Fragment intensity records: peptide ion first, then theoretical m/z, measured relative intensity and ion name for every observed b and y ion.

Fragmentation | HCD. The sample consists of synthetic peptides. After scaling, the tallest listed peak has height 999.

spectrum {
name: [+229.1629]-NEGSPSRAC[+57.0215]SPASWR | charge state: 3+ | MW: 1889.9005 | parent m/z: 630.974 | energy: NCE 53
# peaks
175.119 / 999 "y_1", 308.664 / 20 "y_5++", 344.213 / 500 "b_1", 361.198 / 140 "y_2", 448.230 / 90 "y_3"
473.256 / 430 "b_2", 479.251 / 40 "b_7++", 519.267 / 100 "y_4", 530.277 / 470 "b_3", 594.785 / 40 "b_9++"
616.320 / 220 "y_5", 617.309 / 639 "b_4", 638.301 / 40 "b_10++", 703.352 / 80 "y_6", 801.394 / 70 "b_6"
863.383 / 60 "y_7", 934.420 / 70 "y_8"
}

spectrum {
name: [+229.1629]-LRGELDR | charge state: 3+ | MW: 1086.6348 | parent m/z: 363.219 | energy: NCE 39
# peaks
175.119 / 999 "y_1", 250.181 / 107 "b_2++", 278.692 / 36 "b_3++", 290.146 / 232 "y_2", 343.213 / 357 "b_4++"
343.254 / 196 "b_1", 373.201 / 71 "y_6++", 399.755 / 54 "b_5++", 403.230 / 303 "y_3", 457.269 / 214 "b_6++"
532.273 / 71 "y_4", 589.294 / 232 "y_5"
}

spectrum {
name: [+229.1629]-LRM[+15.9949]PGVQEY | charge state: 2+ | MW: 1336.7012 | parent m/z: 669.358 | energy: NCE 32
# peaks
182.081 / 943 "y_1", 311.124 / 166 "y_2", 343.254 / 250 "b_1", 400.736 / 111 "b_5++", 439.182 / 222 "y_3"
450.270 / 222 "b_6++", 499.355 / 361 "b_2", 514.300 / 666 "b_7++", 578.821 / 999 "b_8++", 646.391 / 139 "b_3"
692.325 / 749 "y_6", 899.533 / 278 "b_6", 995.461 / 83 "y_8", 1027.592 / 139 "b_7", 1156.635 / 55 "b_8"
}

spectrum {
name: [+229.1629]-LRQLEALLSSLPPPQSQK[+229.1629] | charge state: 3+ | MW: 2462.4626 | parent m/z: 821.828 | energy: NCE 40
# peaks
343.254 / 90 "b_1", 360.216 / 10 "y_4++", 376.276 / 270 "y_1", 408.742 / 330 "y_5++", 435.274 / 120 "b_5++"
457.269 / 999 "y_6++", 470.793 / 260 "b_6++", 499.355 / 40 "b_2", 504.334 / 120 "y_2", 505.795 / 270 "y_7++"
527.335 / 549 "b_7++", 583.877 / 450 "b_8++", 591.366 / 420 "y_3", 627.393 / 310 "b_9++", 670.909 / 130 "b_10++"
719.425 / 150 "y_4", 727.451 / 20 "b_11++", 740.498 / 20 "b_4", 816.478 / 769 "y_5", 824.503 / 10 "b_13++"
869.541 / 110 "b_5", 913.530 / 729 "y_6", 940.578 / 130 "b_6", 1010.583 / 460 "y_7", 1053.662 / 210 "b_7"
1123.667 / 10 "y_8", 1166.746 / 70 "b_8", 1253.778 / 40 "b_9", 1340.810 / 180 "b_10", 1453.894 / 50 "b_11"
}

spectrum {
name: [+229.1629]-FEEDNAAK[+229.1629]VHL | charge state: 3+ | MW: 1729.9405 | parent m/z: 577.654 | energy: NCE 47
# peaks
132.102 / 20 "y_1", 269.161 / 999 "y_2", 368.229 / 60 "y_3", 377.239 / 699 "b_1", 506.281 / 619 "b_2"
635.324 / 350 "b_3", 682.367 / 230 "b_8++", 725.487 / 40 "y_4", 750.351 / 859 "b_4", 796.524 / 40 "y_5"
864.394 / 350 "b_5", 867.561 / 10 "y_6", 935.431 / 170 "b_6", 1006.468 / 140 "b_7"
}

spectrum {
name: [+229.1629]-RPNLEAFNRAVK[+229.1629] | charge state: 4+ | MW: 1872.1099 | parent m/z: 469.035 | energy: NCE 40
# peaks
193.639 / 120 "b_1++", 299.187 / 130 "b_3++", 351.745 / 70 "y_4++", 355.729 / 60 "b_4++", 376.276 / 999 "y_1"
386.271 / 110 "b_1", 408.766 / 110 "y_5++", 420.250 / 629 "b_5++", 443.253 / 160 "b_9+++", 455.769 / 589 "b_6++"
475.344 / 480 "y_2", 482.301 / 200 "y_6++", 483.324 / 30 "b_2", 517.819 / 709 "y_7++", 529.303 / 330 "b_7++"
546.381 / 430 "y_3", 582.340 / 500 "y_8++", 586.325 / 370 "b_8++", 638.882 / 130 "y_9++", 695.904 / 70 "y_10++"
744.430 / 150 "y_11++", 839.494 / 90 "b_5", 910.531 / 120 "b_6", 1057.599 / 40 "b_7", 1171.642 / 40 "b_8"
}

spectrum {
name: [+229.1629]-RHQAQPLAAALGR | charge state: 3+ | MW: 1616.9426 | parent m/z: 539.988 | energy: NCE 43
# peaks
175.119 / 999 "y_1", 193.639 / 50 "b_1++", 232.140 / 110 "y_2", 262.169 / 380 "b_2++", 279.672 / 20 "y_6++"
326.198 / 340 "b_3++", 345.224 / 100 "y_3", 361.717 / 350 "b_4++", 384.740 / 30 "y_8++", 386.271 / 170 "b_1"
416.262 / 200 "y_4", 425.746 / 949 "b_5++", 474.272 / 420 "b_6++", 487.299 / 370 "y_5", 523.330 / 150 "b_2"
530.814 / 370 "b_7++", 558.336 / 839 "y_6", 566.333 / 519 "b_8++", 601.851 / 380 "b_9++", 637.370 / 120 "b_10++"
651.389 / 60 "b_3", 671.420 / 310 "y_7", 722.426 / 220 "b_4", 768.473 / 719 "y_8", 850.484 / 160 "b_5"
896.531 / 60 "y_9", 967.568 / 100 "y_10"
}